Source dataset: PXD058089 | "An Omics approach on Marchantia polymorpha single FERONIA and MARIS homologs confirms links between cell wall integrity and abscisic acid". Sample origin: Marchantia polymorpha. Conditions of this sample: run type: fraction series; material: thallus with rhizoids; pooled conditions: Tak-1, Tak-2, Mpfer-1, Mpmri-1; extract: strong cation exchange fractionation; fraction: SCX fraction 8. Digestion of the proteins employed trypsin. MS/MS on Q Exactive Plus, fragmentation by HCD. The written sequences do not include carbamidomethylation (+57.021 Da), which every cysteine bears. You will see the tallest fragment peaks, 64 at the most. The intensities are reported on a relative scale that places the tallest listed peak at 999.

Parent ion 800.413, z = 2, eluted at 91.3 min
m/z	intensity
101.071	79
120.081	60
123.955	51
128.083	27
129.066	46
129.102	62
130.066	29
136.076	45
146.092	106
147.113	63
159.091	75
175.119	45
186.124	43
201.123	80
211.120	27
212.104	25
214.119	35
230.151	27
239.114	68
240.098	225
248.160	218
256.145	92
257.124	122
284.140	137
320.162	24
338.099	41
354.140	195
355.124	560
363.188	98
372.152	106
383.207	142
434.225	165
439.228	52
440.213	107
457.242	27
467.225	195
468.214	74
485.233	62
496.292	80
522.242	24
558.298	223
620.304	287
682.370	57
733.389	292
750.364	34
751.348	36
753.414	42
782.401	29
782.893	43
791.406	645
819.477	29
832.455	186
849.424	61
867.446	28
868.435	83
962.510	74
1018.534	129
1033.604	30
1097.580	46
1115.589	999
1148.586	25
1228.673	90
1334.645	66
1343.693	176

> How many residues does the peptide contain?
A total of 13 residues.

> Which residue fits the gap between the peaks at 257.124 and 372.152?
Observed 115.028, residue mass 115.027, matched to aspartate (D).

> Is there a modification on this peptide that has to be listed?
Modifications to report: none.

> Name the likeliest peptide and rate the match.
QQDLPWVLWADTK
Assignment confidence: confident

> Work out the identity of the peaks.
a1 = 101.071 | y1-H2O = 129.102 | y1 = 147.113 | imm(W) = 159.091 | y2-H2O = 230.151 | b2-H2O = 239.114 | b2-NH3 = 240.098 | y2 = 248.160 | PW-CO internal = 256.145 | b2 = 257.124 | PW internal = 284.140 | b3-H2O = 354.140 | b3-NH3 = 355.124 | y3 = 363.188 | b3 = 372.152 | PWV internal = 383.207 | y4 = 434.225 | a4 = 457.242 | b4-H2O = 467.225 | b4 = 485.233 | LPWV internal = 496.292 | y9++ = 558.298 | y5 = 620.304 | PWVLW internal = 682.370 | y6 = 733.389 | b6-H2O = 750.364 | b6-NH3 = 751.348 | parent-H2O++ = 791.406 | y7 = 832.455 | b7-H2O = 849.424 | b8-H2O = 962.510 | y8 = 1018.534 | y9-H2O = 1097.580 | y9 = 1115.589 | b9-H2O = 1148.586 | y10 = 1228.673 | b11-H2O = 1334.645 | y11 = 1343.693

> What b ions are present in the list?
b2, b3 and b4.